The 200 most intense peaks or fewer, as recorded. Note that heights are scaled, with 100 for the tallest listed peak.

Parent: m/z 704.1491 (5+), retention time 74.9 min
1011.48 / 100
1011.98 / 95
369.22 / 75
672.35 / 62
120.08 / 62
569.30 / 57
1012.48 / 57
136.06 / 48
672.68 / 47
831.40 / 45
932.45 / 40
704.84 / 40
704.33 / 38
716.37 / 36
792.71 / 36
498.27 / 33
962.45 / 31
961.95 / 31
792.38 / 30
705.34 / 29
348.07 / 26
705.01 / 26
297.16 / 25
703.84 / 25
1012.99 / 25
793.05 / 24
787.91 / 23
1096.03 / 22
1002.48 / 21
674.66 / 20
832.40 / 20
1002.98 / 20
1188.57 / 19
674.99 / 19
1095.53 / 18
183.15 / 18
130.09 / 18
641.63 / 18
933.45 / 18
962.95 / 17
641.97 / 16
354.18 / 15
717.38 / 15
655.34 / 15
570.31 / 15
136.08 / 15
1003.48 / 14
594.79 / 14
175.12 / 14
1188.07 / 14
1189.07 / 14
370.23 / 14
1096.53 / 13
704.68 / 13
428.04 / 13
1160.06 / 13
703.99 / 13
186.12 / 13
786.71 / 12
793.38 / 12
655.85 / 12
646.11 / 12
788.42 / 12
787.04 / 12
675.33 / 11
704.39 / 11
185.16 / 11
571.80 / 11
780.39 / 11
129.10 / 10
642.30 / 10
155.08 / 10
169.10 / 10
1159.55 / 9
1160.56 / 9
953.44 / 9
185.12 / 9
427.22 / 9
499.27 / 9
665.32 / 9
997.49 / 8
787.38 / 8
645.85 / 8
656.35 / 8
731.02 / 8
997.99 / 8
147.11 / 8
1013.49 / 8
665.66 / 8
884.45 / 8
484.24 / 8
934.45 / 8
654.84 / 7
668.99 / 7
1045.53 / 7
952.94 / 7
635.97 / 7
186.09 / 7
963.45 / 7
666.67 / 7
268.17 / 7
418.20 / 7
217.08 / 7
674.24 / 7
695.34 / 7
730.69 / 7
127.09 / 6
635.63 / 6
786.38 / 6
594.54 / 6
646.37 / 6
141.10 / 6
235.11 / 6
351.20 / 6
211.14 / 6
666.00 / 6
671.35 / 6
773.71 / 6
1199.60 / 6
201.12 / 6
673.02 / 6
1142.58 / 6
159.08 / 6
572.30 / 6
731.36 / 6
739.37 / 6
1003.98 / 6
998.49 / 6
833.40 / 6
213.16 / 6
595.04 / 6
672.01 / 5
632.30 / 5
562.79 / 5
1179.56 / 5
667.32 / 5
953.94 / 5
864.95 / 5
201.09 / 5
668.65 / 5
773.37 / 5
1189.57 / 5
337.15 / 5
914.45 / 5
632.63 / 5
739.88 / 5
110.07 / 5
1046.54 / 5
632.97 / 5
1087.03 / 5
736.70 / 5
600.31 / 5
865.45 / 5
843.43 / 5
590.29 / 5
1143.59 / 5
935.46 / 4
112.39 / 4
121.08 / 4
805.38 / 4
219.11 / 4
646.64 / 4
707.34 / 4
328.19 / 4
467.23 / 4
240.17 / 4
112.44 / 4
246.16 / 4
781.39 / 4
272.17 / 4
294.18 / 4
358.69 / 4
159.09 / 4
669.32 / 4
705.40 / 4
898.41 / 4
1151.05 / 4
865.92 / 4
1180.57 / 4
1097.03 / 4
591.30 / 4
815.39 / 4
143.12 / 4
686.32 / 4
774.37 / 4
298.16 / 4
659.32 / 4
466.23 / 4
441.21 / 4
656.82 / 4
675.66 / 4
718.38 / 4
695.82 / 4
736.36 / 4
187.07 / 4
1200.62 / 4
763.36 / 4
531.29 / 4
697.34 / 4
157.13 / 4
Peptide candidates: {"EYHEDEKTVLLDHQGQVPAQGPLTDFAEPPR": "99%"}
Modifications: none
Formula: C155H234N42O52
Calculated monoisotopic mass: 3515.6957 Da
Precursor error: +3.8 ppm
Matched intensity: 63%
Backbone bonds with an ion: 16 of 30
Organism: Pseudomonas aeruginosa
Measured neutral mass: 3515.709 Da
Residues the ladder does not order: E1-D5, E6-H13, Q14-Q16, P18-A19
Annotated peaks:
1011.48: b17^2+
1011.98: b17^2+ iso1
369.22: y3
120.08: immonium F
569.30: y5
1012.48: b17^2+ iso2
831.40: y7
932.45: y8
716.37: y6
792.71: b21^3+ iso1
498.27: y4
962.45: b16^2+ iso1
961.95: b16^2+
792.38: b21^3+
297.16: int. PAQ
1012.99: b17^2+ iso3
793.05: b21^3+ iso2
1096.03: b19^2+ iso1
1002.48: b17-H2O^2+
674.66: b17^3+
832.40: y7 iso1
1002.98: b17-H2O^2+ iso1
1188.57: b21^2+ iso1
674.99: b17^3+ iso1
1095.53: b19^2+
183.15: int. PL-CO
641.63: b16^3+
933.45: y8 iso1
962.95: b16^2+ iso2
641.97: b16^3+ iso1
354.18: int. PAQG
717.38: y6 iso1
570.31: y5 iso1
136.08: immonium Y
1003.48: b17-H2O^2+ iso2
175.12: y1
1188.07: b21^2+
1189.07: b21^2+ iso2
370.23: y3 iso1
1096.53: b19^2+ iso2
1160.06: b20^2+ iso1
793.38: b21^3+ iso3
675.33: b17^3+ iso2
185.16: int. VL-CO
571.80: y10^2+
642.30: b16^3+ iso2
155.08: int. GP
169.10: int. PA
1159.55: b20^2+
1160.56: b20^2+ iso2
953.44: b16-H2O^2+ iso1
185.12: y3^2+
427.22: int. PLTD
499.27: y4 iso1
731.02: b19^3+ iso1
934.45: y8 iso2
1045.53: y9
952.94: b16-H2O^2+
186.09: int. QG
963.45: b16^2+ iso3
268.17: int. VPA
217.08: int. TD
674.24: b5
730.69: b19^3+
127.09: int. GP-CO
141.10: int. PA-CO
211.14: int. PL
773.71: b20^3+ iso1
1199.60: y11
201.12: int. TV
1142.58: y10
572.30: y10^2+ iso1
731.36: b19^3+ iso2
739.37: y14-H2O^2+
1003.98: b17-H2O^2+ iso3
833.40: y7 iso2
213.16: int. VL
562.79: y10-H2O^2+
1179.56: b21-NH3^2+
953.94: b16-H2O^2+ iso2
201.09: int. AE
773.37: b20^3+
1189.57: b21^2+ iso3
739.88: y14-H2O^2+ iso1
110.07: immonium H
1046.54: y9 iso1
600.31: y11^2+
1143.59: y10 iso1
935.46: y8 iso3
121.08: immonium F iso1
805.38: b13^2+
219.11: int. FA
272.17: y2
358.69: y6^2+
1151.05: b20-NH3^2+
1097.03: b19^2+ iso3
591.30: y11-H2O^2+
298.16: int. PAQ iso1
675.66: b17^3+ iso3
718.38: y6 iso2
1200.62: y11 iso1

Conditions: The sample is from Pseudomonas aeruginosa PAO1. The sample: strain: PAO1; genotype: overexpression of pfkA-pfkB-pfpC (KKP) from pHERD20T; treatment: L-arabinose induction; medium: LB with ampicillin. The sample was digested using trypsin. MS2 spectra: HCD, acquired on Q Exactive HF.